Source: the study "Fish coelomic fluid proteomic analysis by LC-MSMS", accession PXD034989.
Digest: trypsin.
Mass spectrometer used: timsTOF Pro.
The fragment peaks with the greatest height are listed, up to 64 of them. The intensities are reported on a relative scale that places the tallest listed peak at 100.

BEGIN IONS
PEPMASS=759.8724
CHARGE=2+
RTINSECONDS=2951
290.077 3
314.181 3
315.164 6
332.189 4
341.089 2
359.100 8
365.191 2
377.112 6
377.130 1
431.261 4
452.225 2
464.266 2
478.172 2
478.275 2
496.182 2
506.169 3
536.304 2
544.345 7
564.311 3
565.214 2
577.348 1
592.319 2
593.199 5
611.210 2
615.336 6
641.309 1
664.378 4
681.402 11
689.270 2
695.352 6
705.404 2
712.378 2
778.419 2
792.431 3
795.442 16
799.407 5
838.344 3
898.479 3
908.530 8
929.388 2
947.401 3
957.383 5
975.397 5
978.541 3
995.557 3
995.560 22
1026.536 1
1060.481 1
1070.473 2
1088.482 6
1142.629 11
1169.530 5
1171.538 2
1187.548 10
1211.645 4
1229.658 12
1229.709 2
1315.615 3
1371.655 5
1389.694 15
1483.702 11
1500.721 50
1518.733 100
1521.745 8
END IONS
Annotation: {"332.189": "y3 +QGK", "431.261": "y4 +V", "544.345": "y5 +L", "681.402": "y6 +H", "795.442": "y7 +N", "908.530": "y8 +L", "995.560": "y9 +S", "1142.629": "y10 +F", "1229.658": "y11 +S", "615.336": "y11++", "1389.694": "y12 +C(+57.02)", "695.352": "y12++", "290.077": "b2 +EC(+57.02)", "377.112": "b3 +S", "611.210": "b5 +FS", "838.344": "b7 +LN", "975.397": "b8 +H", "1088.482": "b9 +L", "1187.548": "b10 +V", "1315.615": "b11 +Q", "314.181": "y3-H2O", "315.164": "y3-NH3", "664.378": "y6-NH3", "778.419": "y7-NH3", "978.541": "y9-NH3", "1211.645": "y11-H2O", "359.100": "b3-H2O", "506.169": "b4-H2O", "593.199": "b5-H2O", "957.383": "b8-H2O", "1070.473": "b9-H2O", "1169.530": "b10-H2O", "947.401": "a8", "1060.481": "a9", "1518.733": "precursor", "365.191": "int. LNH", "452.225": "int. SLNH", "478.275": "int. LNHL"}
Candidate sequences: {"EC(+57.02)SFSLNHLVQGK": 0.99}
Mods: carbamidomethylation on C2
Calculated mass: 1517.7297 Da
Observed mass: 1517.730 Da